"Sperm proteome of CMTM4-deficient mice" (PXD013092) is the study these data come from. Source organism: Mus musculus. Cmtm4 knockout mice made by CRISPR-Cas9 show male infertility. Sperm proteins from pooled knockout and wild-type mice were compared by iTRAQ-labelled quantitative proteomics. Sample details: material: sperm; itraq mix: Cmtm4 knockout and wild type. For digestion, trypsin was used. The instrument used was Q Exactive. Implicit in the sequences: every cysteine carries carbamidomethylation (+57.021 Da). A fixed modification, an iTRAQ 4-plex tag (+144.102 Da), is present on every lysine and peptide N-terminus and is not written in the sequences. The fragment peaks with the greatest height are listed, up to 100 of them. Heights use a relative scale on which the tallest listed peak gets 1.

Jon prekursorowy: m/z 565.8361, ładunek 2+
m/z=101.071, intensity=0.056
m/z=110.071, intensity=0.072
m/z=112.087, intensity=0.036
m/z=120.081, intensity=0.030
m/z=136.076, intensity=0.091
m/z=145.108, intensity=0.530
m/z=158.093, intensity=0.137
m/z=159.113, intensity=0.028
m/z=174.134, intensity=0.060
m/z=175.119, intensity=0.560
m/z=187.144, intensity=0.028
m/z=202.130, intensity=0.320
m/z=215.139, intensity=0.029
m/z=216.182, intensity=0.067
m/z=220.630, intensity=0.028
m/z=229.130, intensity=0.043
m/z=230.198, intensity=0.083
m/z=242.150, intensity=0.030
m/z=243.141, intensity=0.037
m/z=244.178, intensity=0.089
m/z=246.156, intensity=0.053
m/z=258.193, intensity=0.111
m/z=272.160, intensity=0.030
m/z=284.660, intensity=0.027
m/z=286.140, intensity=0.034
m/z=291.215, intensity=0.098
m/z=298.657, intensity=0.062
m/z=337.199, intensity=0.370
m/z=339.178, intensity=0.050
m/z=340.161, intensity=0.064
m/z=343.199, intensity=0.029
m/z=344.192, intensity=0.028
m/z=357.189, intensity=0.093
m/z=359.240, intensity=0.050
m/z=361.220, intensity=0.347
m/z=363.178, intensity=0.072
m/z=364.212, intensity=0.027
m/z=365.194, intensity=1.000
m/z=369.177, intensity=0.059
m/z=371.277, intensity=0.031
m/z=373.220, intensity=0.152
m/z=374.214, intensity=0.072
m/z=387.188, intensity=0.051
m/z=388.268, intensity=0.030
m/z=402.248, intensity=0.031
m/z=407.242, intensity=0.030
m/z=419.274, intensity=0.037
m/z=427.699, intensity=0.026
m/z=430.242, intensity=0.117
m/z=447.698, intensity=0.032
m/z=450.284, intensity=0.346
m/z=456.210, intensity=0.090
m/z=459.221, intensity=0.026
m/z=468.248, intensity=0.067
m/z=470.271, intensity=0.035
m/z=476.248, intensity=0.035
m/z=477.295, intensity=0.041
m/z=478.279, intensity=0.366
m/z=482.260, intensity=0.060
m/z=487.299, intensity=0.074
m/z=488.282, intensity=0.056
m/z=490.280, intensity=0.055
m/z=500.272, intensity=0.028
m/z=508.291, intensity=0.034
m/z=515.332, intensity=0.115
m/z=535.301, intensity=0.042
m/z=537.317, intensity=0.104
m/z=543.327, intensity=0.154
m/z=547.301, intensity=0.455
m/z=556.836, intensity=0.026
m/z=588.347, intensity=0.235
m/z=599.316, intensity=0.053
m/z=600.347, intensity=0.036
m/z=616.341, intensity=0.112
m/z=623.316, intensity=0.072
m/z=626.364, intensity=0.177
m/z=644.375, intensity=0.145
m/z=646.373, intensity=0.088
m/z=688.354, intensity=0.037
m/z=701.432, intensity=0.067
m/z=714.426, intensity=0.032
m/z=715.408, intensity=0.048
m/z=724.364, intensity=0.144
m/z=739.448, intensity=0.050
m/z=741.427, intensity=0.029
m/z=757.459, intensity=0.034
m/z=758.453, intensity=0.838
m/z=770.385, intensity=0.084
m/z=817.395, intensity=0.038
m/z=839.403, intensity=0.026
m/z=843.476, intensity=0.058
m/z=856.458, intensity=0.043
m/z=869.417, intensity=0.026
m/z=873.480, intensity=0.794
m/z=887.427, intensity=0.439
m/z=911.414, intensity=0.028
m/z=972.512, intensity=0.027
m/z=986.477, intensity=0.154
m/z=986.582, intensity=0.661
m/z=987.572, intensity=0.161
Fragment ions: y1 +R at 175.12, y2 +A at 246.16, y3 +Q at 374.21, y4 +I at 487.30, y5 +T at 588.35, y6 +I at 701.43, y7 +G at 758.45, y8 +D at 873.48, b1 +I at 258.19, b2 +D at 373.22, b3 +G at 430.24, b4 +I at 543.33, b5 +T at 644.38, b6 +I at 757.46, y1-NH3 at 158.09, y2-NH3 at 229.13, y3-NH3 at 357.19, y4-NH3 at 470.27, y7-NH3 at 741.43, y8-NH3 at 856.46, b5-H2O at 626.36, b6-H2O at 739.45, a1 at 230.20, a3 at 402.25, a4 at 515.33, parent-H2O²⁺ at 556.84, internal GIT at 272.16, internal DGI at 286.14, internal TIQ at 343.20, internal DGIT at 387.19, immonium Q at 101.07, immonium R-NH3 at 112.09, cleaved tag at 145.11
Suggested sequence: IDGITIQAR - 99%
Calculated mass: 1129.6577 Da
Bonds covered: 8 of 8
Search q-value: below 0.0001